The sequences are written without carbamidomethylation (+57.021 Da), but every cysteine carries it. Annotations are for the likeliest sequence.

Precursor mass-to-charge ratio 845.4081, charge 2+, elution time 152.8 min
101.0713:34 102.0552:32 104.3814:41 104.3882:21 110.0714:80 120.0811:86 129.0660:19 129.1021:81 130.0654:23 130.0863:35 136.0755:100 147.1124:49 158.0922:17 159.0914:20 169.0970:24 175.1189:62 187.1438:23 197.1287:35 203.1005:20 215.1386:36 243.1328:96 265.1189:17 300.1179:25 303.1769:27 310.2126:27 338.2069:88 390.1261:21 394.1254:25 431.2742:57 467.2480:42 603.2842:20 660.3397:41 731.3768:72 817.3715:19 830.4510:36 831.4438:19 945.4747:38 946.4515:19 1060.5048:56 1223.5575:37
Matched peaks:
y_1 +K 147.1124
y_3 +QR 431.2742
y_5 +ND 660.3397
y_6 +A 731.3768
y_7 +V 830.4510
y_8 +D 945.4747
y_9 +D 1060.5048
y_10 +Y 1223.5575
b_3 +[Gln->pyro-Glu]-QLL 338.2069
b_4 +E 467.2480
y_1-H2O 129.1021
y_1-NH3 130.0863
y_10-H2O²⁺ 603.2842
a_2 197.1287
a_3 310.2126
internal-LE-CO 215.1386
internal-LE 243.1328
internal-YDD 394.1254
imm. Q 101.0713
imm. E 102.0552
imm. Y 136.0755
Proposed peptide: [Gln->pyro-Glu]-QLLEYDDVANDQRK
Chance of being right: 0.99
Elemental formula: C72H112N20O27; Intensity explained: 64%; Backbone bonds with an ion: 9 of 13; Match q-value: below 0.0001; Protein match: Protein translocase subunit SecA (secA, Q7WFT1); Measured neutral mass: 1688.802 Da

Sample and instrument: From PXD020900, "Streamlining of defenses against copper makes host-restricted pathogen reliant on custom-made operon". The origin of the sample is Bordetella bronchiseptica. Sample details: material: cells; medium: Stainer-Scholte medium. The peptides come from proteins digested with trypsin. Acquired on Q Exactive.